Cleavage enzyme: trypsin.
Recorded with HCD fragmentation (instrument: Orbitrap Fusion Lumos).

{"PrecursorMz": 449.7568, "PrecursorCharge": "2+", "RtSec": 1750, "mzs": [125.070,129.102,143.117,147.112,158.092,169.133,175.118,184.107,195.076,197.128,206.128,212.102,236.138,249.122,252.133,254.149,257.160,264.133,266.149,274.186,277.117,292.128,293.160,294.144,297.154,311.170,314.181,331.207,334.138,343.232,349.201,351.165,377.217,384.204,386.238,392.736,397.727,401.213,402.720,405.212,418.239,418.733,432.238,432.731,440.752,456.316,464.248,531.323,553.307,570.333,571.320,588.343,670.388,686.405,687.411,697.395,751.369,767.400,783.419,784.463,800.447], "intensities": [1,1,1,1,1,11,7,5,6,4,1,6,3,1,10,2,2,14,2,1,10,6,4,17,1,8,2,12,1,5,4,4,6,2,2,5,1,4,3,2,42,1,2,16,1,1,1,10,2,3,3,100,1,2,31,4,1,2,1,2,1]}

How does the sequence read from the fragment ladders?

The precursor at m/z 449.7568, charge 2+, has a neutral mass of 897.499 Da.

y fragments, read from the C-terminus, starting with one water and one proton (19.018):
y1 175.118: +156.100 = R
y2 274.186: +99.068 = V
y3 331.207: +57.021 = G
y4 418.239: +87.032 = S
y5 531.323: +113.084 = L/I
y6 588.343: +57.020 = G
y7 687.411: +99.068 = V
y8 784.463: +97.052 = P
Spacing between the final y ion and MH+: 114.04 = N

b series read N-terminus first; origin at a proton (1.007):
b2 212.102: +211.095 = a gap, perhaps N + P
b3 311.170: +99.068 = V

The matching sequence is NPVGLSGVR, which has a calculated mass of 897.503 Da. The steps do not tell L from I, so the letters chosen there are not shown by the ladders.

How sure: 99%
Marked peaks:
ion	m/z
y6	588.34
y4	418.24
y7	687.41
b3-NH3	294.14
y3	331.21
int. PV-CO	169.13
y5	531.32
b3	311.17
y1	175.12
b2	212.10
b2-NH3	195.08
y8 2+	392.74
a2	184.11
b3-H2O	293.16
int. PV	197.13
y4-NH3	401.21
b4-NH3	351.17
y6-NH3	571.32
y6-H2O	570.33
y8	784.46
y3-NH3	314.18
int. PVG	254.15
y2-NH3	257.16
y1-NH3	158.09
y2	274.19
y7-NH3	670.39
p-H2O 2+	440.75
b5-NH3	464.25